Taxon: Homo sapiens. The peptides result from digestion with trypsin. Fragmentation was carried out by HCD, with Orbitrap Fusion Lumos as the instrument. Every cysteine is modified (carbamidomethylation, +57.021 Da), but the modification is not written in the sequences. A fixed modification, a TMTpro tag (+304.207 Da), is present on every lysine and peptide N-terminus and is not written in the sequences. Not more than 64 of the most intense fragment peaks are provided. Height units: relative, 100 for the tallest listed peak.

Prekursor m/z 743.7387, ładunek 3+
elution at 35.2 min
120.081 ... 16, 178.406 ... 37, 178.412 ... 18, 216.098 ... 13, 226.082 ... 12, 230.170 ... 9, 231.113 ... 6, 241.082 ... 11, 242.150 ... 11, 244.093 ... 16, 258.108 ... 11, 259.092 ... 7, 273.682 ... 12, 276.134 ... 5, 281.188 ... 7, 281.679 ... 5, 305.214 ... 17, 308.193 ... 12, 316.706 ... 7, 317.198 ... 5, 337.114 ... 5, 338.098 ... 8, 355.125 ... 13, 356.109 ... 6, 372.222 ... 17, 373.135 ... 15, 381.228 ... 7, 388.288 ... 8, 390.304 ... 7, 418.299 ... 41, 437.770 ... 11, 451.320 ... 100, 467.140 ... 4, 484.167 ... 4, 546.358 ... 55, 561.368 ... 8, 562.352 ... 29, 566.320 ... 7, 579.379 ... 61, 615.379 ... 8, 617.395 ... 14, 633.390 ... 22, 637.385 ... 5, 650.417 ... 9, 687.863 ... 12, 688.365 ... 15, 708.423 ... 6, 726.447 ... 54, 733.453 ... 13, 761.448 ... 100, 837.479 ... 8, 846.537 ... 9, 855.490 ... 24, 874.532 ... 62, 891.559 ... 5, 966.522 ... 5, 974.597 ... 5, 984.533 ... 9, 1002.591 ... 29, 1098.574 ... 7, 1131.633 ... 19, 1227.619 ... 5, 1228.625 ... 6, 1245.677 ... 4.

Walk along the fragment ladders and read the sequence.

For the precursor at m/z 743.7387 in charge state 3+, the neutral mass is 2228.194 Da.

y series, C-terminal end first, starting from the mass of water plus a proton (19.018):
y1 451.320: +432.302 = K(+304.21)
y2 579.379: +128.059 = Q
y3 726.447: +147.068 = F
y4 855.490: +129.043 = E
y5 984.533: +129.043 = E
y6 1098.574: +114.041 = N
y7 1227.619: +129.045 = E
Gap from the last y ion to MH+: 1001.58 = an unassigned stretch

b-ion series, N-terminus onward, starting at 1.007 (a proton):
b1 418.299: +417.292 = L/I with the terminal +304.21
b2 546.358: +128.059 = Q
b3 633.390: +87.032 = S
b4 761.448: +128.058 = Q
b5 874.532: +113.084 = L/I
b6 1002.591: +128.059 = Q
b7 1131.633: +129.042 = E
b8 1245.677: +114.044 = N

LQSQLQENEEFQK is the matched peptide, and its calculated mass is 2228.193 Da. The masses do not tell L from I, so that choice is not read from the ladders.

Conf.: firm, 99%
Ion assignments: y1 (451.320), y2 (579.379), y3 (726.447), y4 (855.490), y5 (984.533), y6 (1098.574), y7 (1227.619), b1 (418.299), b2 (546.358), b3 (633.390), b4 (761.448), b5 (874.532), b6 (1002.591), b7 (1131.633), b8 (1245.677), y2-H2O (561.368), y2-NH3 (562.352), y2-NH3++ (281.679), y4-H2O (837.479), y5-H2O (966.522), b3-H2O (615.379), a1 (390.304), a4 (733.453), a5 (846.537), a6 (974.597), internal QS (216.098), internal EN-H2O (226.082), internal EE-H2O (241.082), internal QL (242.150), internal EN (244.093), internal QE (258.108), internal EE (259.092), internal FQ (276.134), internal ENE-H2O (355.125), internal ENE (373.135), imm(F) (120.081), tag ion (305.214), y7 M+1 (1228.625)